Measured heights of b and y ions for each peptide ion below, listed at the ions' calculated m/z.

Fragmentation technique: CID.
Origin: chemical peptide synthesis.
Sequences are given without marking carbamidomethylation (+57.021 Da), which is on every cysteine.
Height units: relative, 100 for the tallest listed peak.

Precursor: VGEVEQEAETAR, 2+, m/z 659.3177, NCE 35
246.156: 6 y2
286.140: 25 b3
347.204: 28 y3
385.208: 18 b4
402.696: 3 y7^2+
467.217: 2 y8^2+
476.246: 42 y4
514.251: 16 b5
516.751: 4 y9^2+
547.283: 51 y5
581.273: 12 y10^2+
609.784: 8 y11^2+
642.309: 41 b6
676.326: 49 y6
771.352: 18 b7
804.385: 74 y7
842.389: 16 b8
933.427: 100 y8
971.432: 20 b9
1032.496: 31 y9
1072.479: 6 b10
1143.516: 6 b11
1161.538: 2 y10
1218.560: 4 y11

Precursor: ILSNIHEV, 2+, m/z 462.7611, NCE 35
227.175: 31 b2
247.129: 1 y2
314.207: 3 b3
349.677: 1 y6^2+
384.188: 6 y3
404.222: 14 b7^2+
406.219: 3 y7^2+
428.250: 2 b4
497.272: 3 y4
541.334: 2 b5
611.315: 4 y5
678.393: 2 b6
698.347: 100 y6
807.436: 2 b7
811.431: 7 y7

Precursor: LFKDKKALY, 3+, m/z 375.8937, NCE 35
182.081: 17 y1
261.160: 5 b2
295.165: 2 y2
311.700: 40 y5^2+
366.202: 9 y3
369.213: 2 y6^2+
389.255: 2 b3
416.258: 7 b7^2+
433.261: 29 y7^2+
472.800: 26 b8^2+
494.297: 3 y4
504.282: 21 b4
506.795: 100 y8^2+
622.392: 2 y5
737.419: 3 y6
831.509: 1 b7

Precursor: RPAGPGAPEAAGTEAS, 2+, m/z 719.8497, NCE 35
254.161: 2 b2
325.198: 3 b3
382.220: 2 b4
464.199: 2 y5
488.254: 2 b11^2+
516.765: 3 b12^2+
535.236: 4 y6
536.294: 3 b6
567.289: 7 b13^2+
606.273: 5 y7
607.331: 20 b7
631.810: 47 b14^2+
667.328: 100 b15^2+
832.368: 15 y9
833.426: 12 b9
903.405: 1 y10
904.464: 10 b10
975.501: 12 b11
1032.522: 4 b12
1057.480: 2 y12
1114.501: 1 y13
1133.570: 5 b13
1185.538: 3 y14
1262.612: 1 b14

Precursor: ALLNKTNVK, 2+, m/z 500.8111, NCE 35
147.113: 3 y1
185.128: 16 b2
246.181: 3 y2
298.213: 5 b3
352.208: 11 y6^2+
360.224: 5 y3
408.751: 100 y7^2+
412.255: 3 b4
461.272: 27 y4
465.293: 30 y8^2+
540.350: 3 b5
589.367: 20 y5
641.398: 3 b6
703.410: 51 y6
755.441: 6 b7
816.494: 44 y7
854.509: 15 b8

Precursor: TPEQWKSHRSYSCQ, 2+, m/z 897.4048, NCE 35
307.107: 5 y2
328.150: 2 b3
394.139: 5 y3
456.209: 9 b4
497.741: 2 b8^2+
512.717: 5 y8^2+
557.202: 2 y4
642.288: 16 b5
644.234: 5 y5
669.804: 9 y10^2+
700.839: 18 b11^2+
733.833: 32 y11^2+
744.355: 14 b12^2+
770.383: 16 b6
798.355: 55 y12^2+
800.336: 39 y6
824.370: 48 b13^2+
846.881: 41 y13^2+
857.415: 16 b7
937.394: 39 y7
994.474: 11 b8
1024.427: 100 y8
1150.575: 16 b9
1152.521: 39 y9
1237.607: 5 b10
1338.601: 25 y10
1400.671: 9 b11
1466.659: 11 y11
1595.702: 5 y12

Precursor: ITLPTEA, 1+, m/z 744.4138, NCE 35
320.145: 2 y3
328.223: 6 b3
417.198: 100 y4
526.324: 3 b5
530.282: 23 y5
631.330: 1 y6
655.366: 32 b6

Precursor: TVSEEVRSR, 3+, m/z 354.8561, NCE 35
201.123: 11 b2
259.164: 3 y4^2+
431.723: 100 y7^2+
481.257: 2 y8^2+

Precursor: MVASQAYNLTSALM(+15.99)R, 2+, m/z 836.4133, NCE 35
302.153: 8 b3
322.154: 14 y2
389.185: 9 b4
404.223: 3 y7^2+
435.238: 29 y3
461.245: 5 y8^2+
506.276: 42 y4
517.244: 10 b5
542.776: 8 y9^2+
578.295: 5 y10^2+
588.281: 23 b6
593.308: 84 y5
642.324: 12 y11^2+
685.840: 25 y12^2+
694.355: 100 y6
721.359: 40 y13^2+
751.344: 36 b7
770.893: 17 y14^2+
807.439: 38 y7
865.387: 9 b8
921.482: 60 y8
978.471: 30 b9
1079.519: 30 b10
1084.546: 64 y9
1155.583: 48 y10
1166.551: 14 b11
1237.588: 16 b12
1283.641: 19 y11
1350.672: 12 b13
1370.673: 13 y12
1441.710: 5 y13
1497.708: 8 b14

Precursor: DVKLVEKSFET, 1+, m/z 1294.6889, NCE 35
456.282: 6 b4
555.350: 10 b5
611.304: 11 y5
684.393: 17 b6
740.346: 11 y6
812.488: 23 b7
839.415: 6 y7
899.520: 14 b8
952.499: 7 y8
1046.588: 31 b9
1080.594: 8 y9
1175.631: 100 b10
1179.662: 26 y10

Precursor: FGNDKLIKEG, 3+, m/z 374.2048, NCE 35
205.082: 3 y2
280.176: 7 y5^2+
281.635: 1 b5^2+
333.177: 6 y3
338.177: 6 b6^2+
344.224: 6 y6^2+
401.737: 2 y7^2+
434.167: 3 b4
446.261: 12 y4
458.759: 19 y8^2+
487.269: 100 y9^2+
559.345: 5 y5
562.262: 4 b5

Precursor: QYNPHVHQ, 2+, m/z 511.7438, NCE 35
284.135: 1 y2
292.129: 2 b2
406.172: 1 b3
503.225: 100 b4
617.315: 5 y5
731.358: 3 y6